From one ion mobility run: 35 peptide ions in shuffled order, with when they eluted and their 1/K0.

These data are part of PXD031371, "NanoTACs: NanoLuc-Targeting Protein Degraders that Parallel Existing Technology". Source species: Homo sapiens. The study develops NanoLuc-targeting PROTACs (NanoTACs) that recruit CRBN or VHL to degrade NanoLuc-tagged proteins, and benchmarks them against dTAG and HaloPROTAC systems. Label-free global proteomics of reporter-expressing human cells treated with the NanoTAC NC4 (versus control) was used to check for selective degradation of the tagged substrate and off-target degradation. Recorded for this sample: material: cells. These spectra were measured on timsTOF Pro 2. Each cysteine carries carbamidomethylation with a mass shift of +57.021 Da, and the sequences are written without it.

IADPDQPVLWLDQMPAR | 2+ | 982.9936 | 99.9 min | 1.117
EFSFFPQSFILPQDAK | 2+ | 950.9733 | 109.2 min | 1.108
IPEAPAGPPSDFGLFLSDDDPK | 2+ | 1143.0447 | 101.6 min | 1.231
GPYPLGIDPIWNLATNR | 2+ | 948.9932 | 108.2 min | 1.128
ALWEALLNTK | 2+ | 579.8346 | 95.4 min | 0.889
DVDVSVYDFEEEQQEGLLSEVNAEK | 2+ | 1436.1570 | 105.2 min | 1.319
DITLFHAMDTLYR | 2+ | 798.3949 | 98.7 min | 1.046
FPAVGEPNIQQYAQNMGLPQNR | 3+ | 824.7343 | 96.5 min | 1.006
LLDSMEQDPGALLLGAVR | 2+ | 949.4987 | 105.2 min | 1.105
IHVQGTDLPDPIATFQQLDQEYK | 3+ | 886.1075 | 104.3 min | 0.933
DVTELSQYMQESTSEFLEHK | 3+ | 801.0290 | 104.8 min | 0.958
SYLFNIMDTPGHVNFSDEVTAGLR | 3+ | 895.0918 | 104.7 min | 0.984
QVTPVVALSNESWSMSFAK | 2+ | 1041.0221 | 100.1 min | 1.180
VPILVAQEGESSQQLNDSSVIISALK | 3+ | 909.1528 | 102.0 min | 1.095
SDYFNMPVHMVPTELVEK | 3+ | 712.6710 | 96.4 min | 0.854
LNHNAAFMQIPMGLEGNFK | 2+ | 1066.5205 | 94.6 min | 1.177
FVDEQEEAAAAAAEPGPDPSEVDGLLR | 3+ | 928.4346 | 95.0 min | 0.994
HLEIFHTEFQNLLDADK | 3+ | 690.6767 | 95.2 min | 0.907
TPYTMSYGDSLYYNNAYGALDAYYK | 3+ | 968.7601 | 101.0 min | 1.014
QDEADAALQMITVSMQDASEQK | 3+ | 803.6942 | 108.0 min | 1.011
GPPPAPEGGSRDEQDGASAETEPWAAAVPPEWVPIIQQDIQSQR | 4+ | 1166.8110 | 108.4 min | 0.961
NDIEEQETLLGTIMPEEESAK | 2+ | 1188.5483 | 98.4 min | 1.220
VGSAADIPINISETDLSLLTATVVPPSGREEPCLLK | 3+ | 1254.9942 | 113.1 min | 1.218
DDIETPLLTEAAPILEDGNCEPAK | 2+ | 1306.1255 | 104.8 min | 1.274
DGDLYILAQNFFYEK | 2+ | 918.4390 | 111.3 min | 1.131
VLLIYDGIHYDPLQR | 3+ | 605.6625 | 94.9 min | 0.899
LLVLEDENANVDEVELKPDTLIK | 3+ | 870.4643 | 97.1 min | 1.016
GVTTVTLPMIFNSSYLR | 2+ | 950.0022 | 107.5 min | 1.118
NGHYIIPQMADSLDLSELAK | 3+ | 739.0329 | 98.8 min | 0.917
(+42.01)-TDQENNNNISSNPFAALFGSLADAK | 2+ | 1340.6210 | 118.5 min | 1.343
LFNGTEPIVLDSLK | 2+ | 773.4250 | 95.0 min | 1.011
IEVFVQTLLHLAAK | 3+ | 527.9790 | 104.3 min | 0.828
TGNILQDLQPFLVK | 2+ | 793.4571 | 107.5 min | 1.022
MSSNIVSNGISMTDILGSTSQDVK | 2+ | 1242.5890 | 100.5 min | 1.286
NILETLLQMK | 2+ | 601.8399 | 107.2 min | 0.912